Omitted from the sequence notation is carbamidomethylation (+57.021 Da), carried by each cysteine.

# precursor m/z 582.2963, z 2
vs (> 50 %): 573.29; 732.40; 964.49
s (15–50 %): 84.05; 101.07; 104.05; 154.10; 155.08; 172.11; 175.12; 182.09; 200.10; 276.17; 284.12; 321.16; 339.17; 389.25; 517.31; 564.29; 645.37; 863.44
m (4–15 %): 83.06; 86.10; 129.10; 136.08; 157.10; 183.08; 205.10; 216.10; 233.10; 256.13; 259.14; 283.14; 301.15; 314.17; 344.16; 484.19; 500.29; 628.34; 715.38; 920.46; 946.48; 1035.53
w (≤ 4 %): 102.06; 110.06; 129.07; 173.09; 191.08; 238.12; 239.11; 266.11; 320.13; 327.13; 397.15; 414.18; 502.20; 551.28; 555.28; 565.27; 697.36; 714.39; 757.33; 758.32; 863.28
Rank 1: QATMSQQITR
Match probability: 99%
Other possibilities: -
Mods: none; Formula: C46H82N16O17S; Mass error: +1.4 ppm; From protein: Uncharacterized protein (FUG_LOCUS531, A0A2H3FL54); Location: 77-86; Species: Gibberella zeae; Measured neutral mass: 1162.578 Da
Fragment annotation: 175.12 is y1 +R; 276.17 is y2 +T; 389.25 is y3 +I; 517.31 is y4 +Q; 645.37 is y5 +Q; 732.40 is y6 +S; 863.44 is y7 +M; 964.49 is y8 +T; 1035.53 is y9 +A; 200.10 is b2 +QA; 301.15 is b3 +T; 259.14 is y2-NH3; 500.29 is y4-NH3; 628.34 is y5-NH3; 714.39 is y6-H2O; 715.38 is y6-NH3; 946.48 is y8-H2O; 182.09 is b2-H2O; 183.08 is b2-NH3; 283.14 is b3-H2O; 284.12 is b3-NH3; 414.18 is b4-H2O; 502.20 is b5-NH3; 757.33 is b7-H2O; 758.32 is b7-NH3; 101.07 is a1; 172.11 is a2; 573.29 is parent-H2O++; 155.08 is internal AT-H2O; 173.09 is internal AT; 205.10 is internal TM-CO; 216.10 is internal SQ; 233.10 is internal TM; 320.13 is internal TMS; 344.16 is internal SQQ; 84.05 is immonium Q-NH3; 86.10 is immonium L/I; 104.05 is immonium M

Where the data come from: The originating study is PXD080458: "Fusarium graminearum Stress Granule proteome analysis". Organism: Fusarium graminearum. Sample conditions: extract: stress granule-enriched fraction. The proteins underwent trypsin digestion. What were the spectra measured on? Q Exactive.